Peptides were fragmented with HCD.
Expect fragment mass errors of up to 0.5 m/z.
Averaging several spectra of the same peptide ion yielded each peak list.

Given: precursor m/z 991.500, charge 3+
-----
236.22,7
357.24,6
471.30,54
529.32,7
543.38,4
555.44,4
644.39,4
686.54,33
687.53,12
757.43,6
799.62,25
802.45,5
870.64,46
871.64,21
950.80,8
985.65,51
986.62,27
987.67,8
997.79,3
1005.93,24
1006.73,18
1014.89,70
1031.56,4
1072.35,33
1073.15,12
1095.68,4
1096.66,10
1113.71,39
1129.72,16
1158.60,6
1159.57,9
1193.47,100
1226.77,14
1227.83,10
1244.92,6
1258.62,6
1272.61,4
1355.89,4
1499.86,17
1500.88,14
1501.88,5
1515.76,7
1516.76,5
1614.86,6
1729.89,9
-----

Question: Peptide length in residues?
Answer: Residue count: 26.

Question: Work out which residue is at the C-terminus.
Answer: Arginine, i.e. R.

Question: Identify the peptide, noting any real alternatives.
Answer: {"EPYVVELDQREDGSEIQDALLEIVGR": "high, 99%"}

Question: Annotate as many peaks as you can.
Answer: y6 at 686.54, y7 at 799.62, y8 at 870.64, y9 at 985.65, y10 at 1113.71, y11 at 1226.77, y12 at 1355.89, y14 at 1499.86, y15 at 1614.86, y17²⁺ at 950.80, y18²⁺ at 1014.89, y19²⁺ at 1072.35, y21²⁺ at 1193.47, y5-H2O at 555.44, y10-H2O at 1095.68, y10-NH3 at 1096.66, b4-H2O at 471.30, b15-NH3 at 1729.89, a7 at 802.45, y18-H2O²⁺ or y18-NH3²⁺ at 1005.93, y6 isotope at 687.53, y8 isotope at 871.64, y9 isotope at 986.62, y11 isotope at 1227.83, y14 isotope at 1500.88